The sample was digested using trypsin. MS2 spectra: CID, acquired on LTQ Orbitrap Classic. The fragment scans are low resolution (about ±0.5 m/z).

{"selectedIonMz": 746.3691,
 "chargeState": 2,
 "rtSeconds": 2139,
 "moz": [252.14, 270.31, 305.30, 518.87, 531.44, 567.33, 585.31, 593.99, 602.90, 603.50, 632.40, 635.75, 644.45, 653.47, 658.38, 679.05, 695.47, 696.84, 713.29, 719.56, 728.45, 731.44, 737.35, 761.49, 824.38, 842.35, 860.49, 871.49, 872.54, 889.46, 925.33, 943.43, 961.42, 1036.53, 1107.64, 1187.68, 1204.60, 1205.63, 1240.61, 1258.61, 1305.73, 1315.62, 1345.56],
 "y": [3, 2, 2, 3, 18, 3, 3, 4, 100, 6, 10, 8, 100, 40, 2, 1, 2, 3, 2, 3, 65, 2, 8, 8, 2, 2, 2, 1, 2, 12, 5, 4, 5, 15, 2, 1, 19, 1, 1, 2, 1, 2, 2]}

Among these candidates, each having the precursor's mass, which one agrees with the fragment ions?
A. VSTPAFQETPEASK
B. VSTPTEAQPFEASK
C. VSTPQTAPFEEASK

Candidate A.

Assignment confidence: almost certain
Explained peaks: y3+ 305.30 | y5+ 531.44 | y6+ 632.40 | y7+ 761.49 | y8+ 889.46 | y9+ 1036.53 | y9++ 518.87 | y10+ 1107.64 | y11+ 1204.60 | y11++ 602.90 | y12++ 653.47 | y13++ 696.84 | b6+ 603.50 | b7+ 731.44 | b8+ 860.49 | b9+ 961.42 | b12+ 1258.61 | b13+ 1345.56 | y8-H2O+ 871.49 | y8-NH3+ 872.54 | y11-H2O++ 593.99 | y12-H2O++ 644.45 | b6-H2O+ 585.31 | b9-H2O+ 943.43 | b12-H2O+ 1240.61 | p-H2O++ 737.35 | y11+ M+1 1205.63